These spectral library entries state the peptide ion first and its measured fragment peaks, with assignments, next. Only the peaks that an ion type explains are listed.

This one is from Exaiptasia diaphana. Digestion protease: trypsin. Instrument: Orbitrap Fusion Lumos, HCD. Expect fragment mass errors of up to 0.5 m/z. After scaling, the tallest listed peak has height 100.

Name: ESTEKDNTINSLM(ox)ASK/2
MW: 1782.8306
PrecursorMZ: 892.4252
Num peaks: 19
129.14 63 y(1)-H2O
147.07 21 y(1)
234.06 44 y(2)
300.02 41 b(3)-H2O
305.18 38 y(3)
452.05 36 y(4)
652.25 25 y(6)
669.38 28 y(12)++
672.21 19 b(6)-H2O
690.21 19 b(6)
766.23 45 y(7)
767.38 22 y(7) isotope
879.38 26 y(8)
883.59 100 prec-H2O++
887.24 22 b(8)-H2O
980.35 24 y(9)
1094.48 28 y(10)
1209.45 35 y(11)
1210.43 20 y(11) isotope
Estimated probability: 99%